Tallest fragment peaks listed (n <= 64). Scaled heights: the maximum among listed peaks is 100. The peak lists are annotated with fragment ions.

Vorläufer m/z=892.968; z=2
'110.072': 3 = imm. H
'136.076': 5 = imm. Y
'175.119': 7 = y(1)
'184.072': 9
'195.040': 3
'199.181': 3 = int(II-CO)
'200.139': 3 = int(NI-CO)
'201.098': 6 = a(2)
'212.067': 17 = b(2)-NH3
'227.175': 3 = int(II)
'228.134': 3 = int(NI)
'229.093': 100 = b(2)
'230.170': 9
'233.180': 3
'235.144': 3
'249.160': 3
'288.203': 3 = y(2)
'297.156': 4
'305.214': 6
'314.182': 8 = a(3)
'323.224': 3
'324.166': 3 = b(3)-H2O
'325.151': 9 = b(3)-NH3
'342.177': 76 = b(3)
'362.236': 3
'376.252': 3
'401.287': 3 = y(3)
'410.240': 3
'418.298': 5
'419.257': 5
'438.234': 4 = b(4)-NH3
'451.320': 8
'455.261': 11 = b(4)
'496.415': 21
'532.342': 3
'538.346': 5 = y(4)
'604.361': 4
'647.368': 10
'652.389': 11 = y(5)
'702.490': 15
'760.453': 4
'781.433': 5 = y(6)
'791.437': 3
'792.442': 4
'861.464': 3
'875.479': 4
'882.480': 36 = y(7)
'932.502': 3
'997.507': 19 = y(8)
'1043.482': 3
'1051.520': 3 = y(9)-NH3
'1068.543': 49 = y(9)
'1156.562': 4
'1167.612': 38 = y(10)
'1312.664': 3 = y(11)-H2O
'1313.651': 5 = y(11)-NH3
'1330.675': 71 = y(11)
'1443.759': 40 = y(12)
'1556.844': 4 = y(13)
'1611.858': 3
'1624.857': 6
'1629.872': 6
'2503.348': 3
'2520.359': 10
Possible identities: {"NNIIYVADTENHLIR": "99%"}
Modified residues: none; Molecular formula: C78H125N23O25; Explained intensity: 76%; Precursor neutral mass: 1783.921 Da; Residues the ladder does not order: none

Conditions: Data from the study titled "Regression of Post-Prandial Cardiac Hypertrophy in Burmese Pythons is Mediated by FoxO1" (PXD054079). Species sampled: Python bivittatus. Experimental condition: material: heart ventricle tissue; mixed: pooled feeding timepoints (TMT multiplex). The peptides result from digestion with trypsin. Acquisition was done on Q Exactive HF-X. Processing: isotope clusters collapsed and converted to charge 1; other peaks left as measured.